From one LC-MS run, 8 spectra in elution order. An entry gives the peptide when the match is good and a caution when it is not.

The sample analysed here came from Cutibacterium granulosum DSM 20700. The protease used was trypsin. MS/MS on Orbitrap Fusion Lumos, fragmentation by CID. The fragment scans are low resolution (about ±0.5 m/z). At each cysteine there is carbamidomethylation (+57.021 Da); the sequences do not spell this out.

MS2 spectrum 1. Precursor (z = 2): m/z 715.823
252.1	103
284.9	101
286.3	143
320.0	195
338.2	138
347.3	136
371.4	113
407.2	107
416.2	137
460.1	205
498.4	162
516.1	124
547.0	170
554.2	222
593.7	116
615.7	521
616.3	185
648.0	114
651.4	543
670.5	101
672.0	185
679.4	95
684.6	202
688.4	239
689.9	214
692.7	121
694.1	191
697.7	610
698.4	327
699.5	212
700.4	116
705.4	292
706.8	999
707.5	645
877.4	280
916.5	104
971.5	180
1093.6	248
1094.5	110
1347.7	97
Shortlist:
- EAHSENTAMIGDR	99%
Labelled peaks: b(3)-H2O 320.0 | b(3) 338.2 | y(3) 347.3 | b(4)-H2O 407.2 | y(4) 460.1 | b(5) 554.2 | y(11)(2+) 615.7 | y(12)(2+) 651.4 | precursor-H2O(2+) 706.8 | y(8) 877.4 | b(9) 971.5 | y(10) 1093.6 | y(10) isotope 1094.5

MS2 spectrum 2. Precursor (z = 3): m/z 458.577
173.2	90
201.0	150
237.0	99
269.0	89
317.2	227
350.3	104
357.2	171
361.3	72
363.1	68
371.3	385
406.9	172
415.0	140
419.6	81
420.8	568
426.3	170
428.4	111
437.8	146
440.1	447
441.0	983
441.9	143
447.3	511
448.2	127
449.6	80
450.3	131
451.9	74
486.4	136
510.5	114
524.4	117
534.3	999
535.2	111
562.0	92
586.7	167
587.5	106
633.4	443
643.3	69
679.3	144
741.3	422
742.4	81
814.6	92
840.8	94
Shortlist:
- N[+0.9840]GRAEIVVSGQSR	75%
- none of these	25%
Labelled peaks: b(2) 173.2 | y(6)(2+) 317.2 | b(7)(2+) 371.3 | b(8)(2+) 420.8 | y(4) 447.3 | y(4) isotope 448.2 | y(5) 534.3 | y(5) isotope 535.2 | y(6) 633.4 | b(7) 741.3 | b(7) isotope 742.4

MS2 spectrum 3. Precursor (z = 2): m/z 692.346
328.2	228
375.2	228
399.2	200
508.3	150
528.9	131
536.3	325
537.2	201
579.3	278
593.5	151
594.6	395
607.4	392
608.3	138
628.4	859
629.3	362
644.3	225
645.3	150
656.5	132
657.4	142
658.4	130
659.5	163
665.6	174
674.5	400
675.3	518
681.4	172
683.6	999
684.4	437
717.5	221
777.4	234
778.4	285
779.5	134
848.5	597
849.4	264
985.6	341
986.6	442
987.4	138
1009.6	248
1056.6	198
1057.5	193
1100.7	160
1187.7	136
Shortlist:
- PVMAHACLESIR	99%
Labelled peaks: b(3) 328.2 | y(3) 375.2 | b(4) 399.2 | a(5) 508.3 | y(9)(2+) 528.9 | b(5) 536.3 | a(6) 579.3 | y(10)(2+) 594.6 | b(6) 607.4 | b(6) isotope 608.3 | precursor-H2O(2+) 683.6 | y(6) 777.4 | y(7) 848.5 | y(7) isotope 849.4 | y(8) 985.6 | b(9) 1009.6 | y(9) 1056.6 | y(10) 1187.7

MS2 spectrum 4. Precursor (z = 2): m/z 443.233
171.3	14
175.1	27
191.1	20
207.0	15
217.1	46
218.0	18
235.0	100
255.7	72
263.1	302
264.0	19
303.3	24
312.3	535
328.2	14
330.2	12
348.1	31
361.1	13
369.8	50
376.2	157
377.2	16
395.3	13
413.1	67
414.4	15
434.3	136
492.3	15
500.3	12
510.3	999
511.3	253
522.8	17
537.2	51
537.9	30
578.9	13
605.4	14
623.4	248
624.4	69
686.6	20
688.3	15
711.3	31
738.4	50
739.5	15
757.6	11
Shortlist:
- FDLPTHR	99%
Labelled peaks: y(1) 175.1 | a(2) 235.0 | y(4)(2+) 255.7 | b(2) 263.1 | y(5)-H2O(2+) 303.3 | y(2) or y(5)(2+) 312.3 | a(3) 348.1 | y(6)(2+) 369.8 | b(3) 376.2 | b(3) isotope 377.2 | y(3) 413.1 | precursor-H2O(2+) 434.3 | y(4) 510.3 | y(4) isotope 511.3 | y(5) 623.4 | y(5) isotope 624.4 | b(6) 711.3 | y(6) 738.4 | y(6) isotope 739.5

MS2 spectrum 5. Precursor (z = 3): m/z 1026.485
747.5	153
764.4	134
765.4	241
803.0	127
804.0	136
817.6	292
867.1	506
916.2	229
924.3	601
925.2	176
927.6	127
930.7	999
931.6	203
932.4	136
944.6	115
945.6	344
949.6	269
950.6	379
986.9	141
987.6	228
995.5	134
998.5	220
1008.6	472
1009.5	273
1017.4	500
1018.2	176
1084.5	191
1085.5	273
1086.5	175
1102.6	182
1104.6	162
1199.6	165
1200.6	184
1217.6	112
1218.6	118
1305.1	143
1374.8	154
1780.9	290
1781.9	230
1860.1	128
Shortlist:
- TQVDNTTSDAALPGTGESQDEHIAALSGYK selected as M+1	60%
- none of these	40%
Labelled peaks: b(16)(2+) 765.4 | y(15)(2+) 803.0 | y(18)(2+) 930.7 | b(11) 1104.6 | b(12)-H2O 1199.6 | y(24)-H2O(2+) or b(12)-NH3 1200.6 | b(12) 1217.6 | y(27)(2+) 1374.8

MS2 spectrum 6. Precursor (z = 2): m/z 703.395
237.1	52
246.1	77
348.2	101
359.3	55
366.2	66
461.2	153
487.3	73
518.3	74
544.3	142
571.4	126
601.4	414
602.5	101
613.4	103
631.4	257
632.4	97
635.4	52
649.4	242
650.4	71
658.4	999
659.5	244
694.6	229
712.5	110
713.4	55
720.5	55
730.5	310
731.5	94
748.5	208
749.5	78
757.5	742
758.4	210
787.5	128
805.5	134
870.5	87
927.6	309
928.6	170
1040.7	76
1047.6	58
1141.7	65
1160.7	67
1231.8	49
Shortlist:
- TYTIGIVGGGQLAR	99%
Labelled peaks: a(2) 237.1 | y(2) 246.1 | b(3)-H2O 348.2 | y(3) 359.3 | b(3) 366.2 | b(4)-H2O 461.2 | y(4) 487.3 | b(5)-H2O 518.3 | y(5) 544.3 | y(12)(2+) 571.4 | y(6) 601.4 | y(6) isotope 602.5 | b(6)-H2O 631.4 | b(6)-H2O isotope 632.4 | b(6) 649.4 | b(6) isotope 650.4 | y(7) 658.4 | y(7) isotope 659.5 | precursor-H2O(2+) 694.6 | a(7) 720.5 | b(7)-H2O 730.5 | b(7)-H2O isotope 731.5 | b(7) 748.5 | b(7) isotope 749.5 | y(8) 757.5 | y(8) isotope 758.4 | b(8)-H2O 787.5 | b(8) 805.5 | y(9) 870.5 | y(10) 927.6 | y(10) isotope 928.6 | y(11) 1040.7 | b(11) 1047.6 | y(12) 1141.7 | b(12) 1160.7 | b(13) 1231.8

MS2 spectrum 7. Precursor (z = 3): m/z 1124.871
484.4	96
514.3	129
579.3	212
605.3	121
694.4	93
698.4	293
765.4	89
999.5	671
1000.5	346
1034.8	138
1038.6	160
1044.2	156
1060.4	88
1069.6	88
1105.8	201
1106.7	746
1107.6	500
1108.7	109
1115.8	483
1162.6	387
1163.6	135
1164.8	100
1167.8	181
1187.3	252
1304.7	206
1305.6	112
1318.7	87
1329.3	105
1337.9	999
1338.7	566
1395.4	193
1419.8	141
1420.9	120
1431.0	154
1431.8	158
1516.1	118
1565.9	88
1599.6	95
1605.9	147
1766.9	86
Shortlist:
- LEVGLADPQDEHPHIDSVTGVYPHADFQER selected as M+1	65%
- LEVGLADPQ[+0.9840]DEHPHIDSVTGVYPHADFQER	35%
The 1 Da shift has two readings: isotope or deamidation.
Labelled peaks under the best match: a(5) 484.4 | y(4) 579.3 | y(5) 694.4 | b(7) 698.4 | y(6) 765.4 | y(8) 999.5 | y(8) isotope 1000.5 | y(18)(2+) 1034.8 | b(10) 1038.6 | y(28)(3+) 1044.2 | b(21)(2+) 1105.8 | y(9) 1162.6 | y(9) isotope 1163.6 | y(20)(2+) 1167.8 | b(22)(2+) 1187.3 | b(12) 1304.7 | b(12) isotope 1305.6 | y(11) 1318.7 | y(23)(2+) 1337.9 | y(24)(2+) 1395.4 | y(12) 1419.8 | y(12) isotope 1420.9 | y(25)(2+) 1431.0 | y(27)(2+) 1516.1 | b(29)(2+) 1599.6 | y(14) 1605.9 | b(16) 1766.9

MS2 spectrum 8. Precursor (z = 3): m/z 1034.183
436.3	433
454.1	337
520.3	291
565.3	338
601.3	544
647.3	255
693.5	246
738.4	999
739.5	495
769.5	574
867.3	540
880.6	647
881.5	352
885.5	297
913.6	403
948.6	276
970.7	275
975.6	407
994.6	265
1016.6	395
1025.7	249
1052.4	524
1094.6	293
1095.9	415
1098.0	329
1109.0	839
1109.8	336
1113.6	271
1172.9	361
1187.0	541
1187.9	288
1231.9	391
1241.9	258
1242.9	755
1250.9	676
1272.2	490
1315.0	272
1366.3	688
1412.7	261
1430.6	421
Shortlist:
- QIQTEQGVIDLDGQWEWVHVHPELSR selected as M+1	55%
- QIQTEQ[+0.9840]GVIDLDGQWEWVHVHPELSR	10%
- QIQ[+0.9840]TEQGVIDLDGQWEWVHVHPELSR	10%
- none of these	25%
Labelled peaks under the best match: y(5) 601.3 | y(6) 738.4 | y(6) isotope 739.5 | y(14)(2+) 880.6 | y(16)(2+) 994.6 | y(17)(2+) 1052.4 | b(10)-H2O 1094.6 | y(18)(2+) 1109.0 | y(20)(2+) 1187.0 | y(21)(2+) 1250.9 | y(22)(2+) 1315.0